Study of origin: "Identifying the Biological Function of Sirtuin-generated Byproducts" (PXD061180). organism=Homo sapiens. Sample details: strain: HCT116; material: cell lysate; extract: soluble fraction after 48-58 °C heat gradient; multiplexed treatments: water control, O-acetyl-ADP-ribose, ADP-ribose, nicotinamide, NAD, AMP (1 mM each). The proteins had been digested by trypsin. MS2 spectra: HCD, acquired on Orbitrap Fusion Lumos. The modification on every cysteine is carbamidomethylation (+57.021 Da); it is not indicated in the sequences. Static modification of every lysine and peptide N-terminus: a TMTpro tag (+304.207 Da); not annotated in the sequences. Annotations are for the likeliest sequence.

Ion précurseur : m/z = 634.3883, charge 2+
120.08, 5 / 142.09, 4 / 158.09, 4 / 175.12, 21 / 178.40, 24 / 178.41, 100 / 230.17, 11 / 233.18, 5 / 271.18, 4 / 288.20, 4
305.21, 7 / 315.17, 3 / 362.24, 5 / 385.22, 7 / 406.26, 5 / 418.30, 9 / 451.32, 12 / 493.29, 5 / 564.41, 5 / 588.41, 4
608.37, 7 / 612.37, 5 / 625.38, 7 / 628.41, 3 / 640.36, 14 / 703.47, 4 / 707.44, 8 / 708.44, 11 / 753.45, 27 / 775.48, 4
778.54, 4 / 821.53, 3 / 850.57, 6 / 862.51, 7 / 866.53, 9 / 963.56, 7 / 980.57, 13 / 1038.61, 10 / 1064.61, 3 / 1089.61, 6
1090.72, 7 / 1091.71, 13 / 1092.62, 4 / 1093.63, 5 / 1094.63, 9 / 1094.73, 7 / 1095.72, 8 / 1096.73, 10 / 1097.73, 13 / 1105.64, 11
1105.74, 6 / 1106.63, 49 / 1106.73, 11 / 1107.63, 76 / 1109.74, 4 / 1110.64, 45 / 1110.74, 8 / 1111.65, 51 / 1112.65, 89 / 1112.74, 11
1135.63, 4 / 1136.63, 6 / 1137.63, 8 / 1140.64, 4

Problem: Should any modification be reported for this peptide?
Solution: Nope.

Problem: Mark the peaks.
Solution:
175.12	y1
288.20	y2
628.41	y5
775.48	y6
862.51	y7
406.26	b1
493.29	b2
640.36	b3
753.45	b4
866.53	b5
980.57	b6
158.09	y1-NH3
271.18	y2-NH3
385.22	y3-NH3
612.37	a3
625.38	prec-H2O(2+)
120.08	immonium F
305.21	tag ion

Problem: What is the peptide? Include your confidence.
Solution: TSFLLNLR
Confidence in the match: 99%

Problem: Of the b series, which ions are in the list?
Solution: b1, b2, b3, b4, b5 and b6.

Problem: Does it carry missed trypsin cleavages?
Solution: No, none.